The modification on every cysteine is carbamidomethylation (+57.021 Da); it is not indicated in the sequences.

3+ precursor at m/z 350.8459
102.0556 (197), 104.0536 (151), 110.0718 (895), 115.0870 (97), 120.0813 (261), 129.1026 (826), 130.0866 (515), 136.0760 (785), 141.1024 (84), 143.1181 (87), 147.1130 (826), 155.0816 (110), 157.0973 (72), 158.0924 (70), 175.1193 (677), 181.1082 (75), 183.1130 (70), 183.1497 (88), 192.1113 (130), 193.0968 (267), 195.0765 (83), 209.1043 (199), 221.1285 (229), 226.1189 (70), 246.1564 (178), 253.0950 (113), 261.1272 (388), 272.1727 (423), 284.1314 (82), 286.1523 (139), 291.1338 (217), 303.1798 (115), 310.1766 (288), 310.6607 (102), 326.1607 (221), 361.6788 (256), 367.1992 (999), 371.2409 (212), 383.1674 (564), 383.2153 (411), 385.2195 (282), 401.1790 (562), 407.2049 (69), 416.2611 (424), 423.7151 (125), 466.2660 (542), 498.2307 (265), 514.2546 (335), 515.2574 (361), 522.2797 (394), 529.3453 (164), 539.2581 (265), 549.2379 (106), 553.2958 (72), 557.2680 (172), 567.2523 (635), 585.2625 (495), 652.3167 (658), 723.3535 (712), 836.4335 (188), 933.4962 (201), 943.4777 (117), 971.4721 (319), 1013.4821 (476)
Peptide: ERDPSVGYK - 0.99
Mods: none
Formula: C45H71N13O16
Theoretical neutral mass: 1049.5142 Da
Bond coverage: 7 of 8
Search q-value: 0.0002
Protein match: Uncharacterized protein (Tb09.160.5670, Q38EI1)
Protein positions: 1299-1307
Measured neutral mass: 1049.516 Da
Residues the ladder does not order: E1-R2
Annotated peaks: 147.1130 = y1; 310.1766 = y2; 367.1992 = y3; 466.2660 = y4; 553.2958 = y5; 286.1523 = b2; 401.1790 = b3; 498.2307 = b4; 585.2625 = b5; 129.1026 = y1-H2O; 130.0866 = y1-NH3; 383.1674 = b3-H2O; 567.2523 = b5-H2O; 284.1314 = b5-H2O 2+; 102.0556 = a1; 557.2680 = a5; 136.0760 = imm Y

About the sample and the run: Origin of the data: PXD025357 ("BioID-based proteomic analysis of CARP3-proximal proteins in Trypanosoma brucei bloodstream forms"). The analysed material came from Trypanosoma brucei. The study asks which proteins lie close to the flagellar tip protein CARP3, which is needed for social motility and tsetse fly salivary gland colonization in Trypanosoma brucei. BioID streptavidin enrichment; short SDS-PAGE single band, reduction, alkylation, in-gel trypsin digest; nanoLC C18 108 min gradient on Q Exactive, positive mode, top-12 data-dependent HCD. Protease used: trypsin. For these measurements the instrument was Q Exactive. Fragments with a clear isotope pattern were recalculated as singly charged ions.